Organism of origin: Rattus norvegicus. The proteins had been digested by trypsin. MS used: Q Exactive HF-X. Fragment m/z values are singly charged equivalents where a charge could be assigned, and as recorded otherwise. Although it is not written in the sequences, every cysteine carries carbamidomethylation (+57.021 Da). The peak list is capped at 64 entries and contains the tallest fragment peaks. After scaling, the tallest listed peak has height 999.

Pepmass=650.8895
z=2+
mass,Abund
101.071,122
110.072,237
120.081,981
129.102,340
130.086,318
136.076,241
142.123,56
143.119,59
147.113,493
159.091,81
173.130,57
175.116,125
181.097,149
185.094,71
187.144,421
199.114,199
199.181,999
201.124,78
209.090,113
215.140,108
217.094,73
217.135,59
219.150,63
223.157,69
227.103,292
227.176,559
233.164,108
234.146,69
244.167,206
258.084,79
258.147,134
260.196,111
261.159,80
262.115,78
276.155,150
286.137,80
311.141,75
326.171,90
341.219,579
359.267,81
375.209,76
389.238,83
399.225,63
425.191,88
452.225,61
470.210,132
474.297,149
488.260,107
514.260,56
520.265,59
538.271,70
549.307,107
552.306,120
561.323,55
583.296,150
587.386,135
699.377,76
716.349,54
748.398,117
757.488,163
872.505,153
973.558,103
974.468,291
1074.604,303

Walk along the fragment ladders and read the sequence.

Precursor m/z = 650.8895, charge = 2+, neutral mass = 1299.764 Da.

Here is the y series, read from the C-terminus and starting from water plus a proton (19.018):
y1 147.113: +128.095 = K
y2 260.196: +113.083 = L/I
y3 359.267: +99.071 = V
y4 474.297: +115.030 = D
y5 587.386: +113.089 = L/I
y7 757.488: +170.102 = a mass that would fit A + V, or G + L/I
y8 872.505: +115.017 = D
y9 973.558: +101.053 = T
y10 1074.604: +101.046 = T
From the last y ion up to MH+: 226.17 = tentatively L/I + L/I

Together the steps give {226.17}TTD{170.102}LDVLK, with each open stretch written as its mass. Mass does not tell L from I, so L stands for either.

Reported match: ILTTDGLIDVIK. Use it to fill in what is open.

IL accounts for the 226.17 gap (calc. 226.168).
GL accounts for the 170.102 gap (calc. 170.106).
Calculated mass 1299.765 Da; observed 1299.764 Da.

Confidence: 0.99
Fragment assignments: 129.102 y1-H2O, 130.086 y1-NH3, 147.113 y1, 199.181 a2, 227.176 b2, 260.196 y2, 359.267 y3, 399.225 internal DGLI, 474.297 y4, 587.386 y5, 757.488 y7, 872.505 y8, 973.558 y9, 1074.604 y10